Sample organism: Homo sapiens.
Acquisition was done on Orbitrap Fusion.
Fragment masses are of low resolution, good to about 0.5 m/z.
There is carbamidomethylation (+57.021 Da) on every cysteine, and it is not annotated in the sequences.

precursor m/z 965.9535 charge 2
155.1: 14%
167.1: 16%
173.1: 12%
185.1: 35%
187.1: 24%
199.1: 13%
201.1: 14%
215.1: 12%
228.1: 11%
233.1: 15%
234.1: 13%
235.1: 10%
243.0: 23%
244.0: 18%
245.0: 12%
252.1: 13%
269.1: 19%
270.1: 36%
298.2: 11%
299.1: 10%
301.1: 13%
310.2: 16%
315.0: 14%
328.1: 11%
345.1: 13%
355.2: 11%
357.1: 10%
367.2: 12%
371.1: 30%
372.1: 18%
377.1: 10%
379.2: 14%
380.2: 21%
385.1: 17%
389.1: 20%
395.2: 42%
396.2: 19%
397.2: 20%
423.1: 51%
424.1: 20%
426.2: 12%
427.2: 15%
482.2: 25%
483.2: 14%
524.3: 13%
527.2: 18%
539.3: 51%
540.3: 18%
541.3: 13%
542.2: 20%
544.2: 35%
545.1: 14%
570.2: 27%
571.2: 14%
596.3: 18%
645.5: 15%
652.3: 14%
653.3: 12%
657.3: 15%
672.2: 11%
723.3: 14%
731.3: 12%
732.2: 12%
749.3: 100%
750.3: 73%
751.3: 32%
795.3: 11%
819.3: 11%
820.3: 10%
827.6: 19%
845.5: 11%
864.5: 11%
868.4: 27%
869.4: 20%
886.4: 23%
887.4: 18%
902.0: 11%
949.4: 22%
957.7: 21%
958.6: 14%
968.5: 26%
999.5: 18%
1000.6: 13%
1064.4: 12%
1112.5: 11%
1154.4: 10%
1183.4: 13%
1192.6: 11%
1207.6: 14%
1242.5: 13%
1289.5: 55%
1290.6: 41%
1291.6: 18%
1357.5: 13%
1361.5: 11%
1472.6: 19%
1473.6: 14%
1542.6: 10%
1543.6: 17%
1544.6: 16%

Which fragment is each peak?
y(1) = 155.1 | a(2) = 233.1 | b(2)-H2O = 243.0 | y(2)-H2O = 252.1 | y(2) = 270.1 | y(3)-H2O = 367.2 | b(3)-H2O = 371.1 | y(3) = 385.1 | b(3) = 389.1 | y(4) = 482.2 | y(5) = 539.3 | y(5) iso1 = 540.3 | y(6) = 652.3 | b(6)-H2O = 672.2 | y(7) = 749.3 | b(7) = 819.3 | y(8)-H2O = 868.4 | y(8) = 886.4 | y(9) = 999.5 | y(9) iso1 = 1000.6 | y(10) = 1112.5 | y(14) = 1542.6

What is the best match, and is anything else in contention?
EMQADDELLHPLGPDDK(+8)
Est. probability: 99%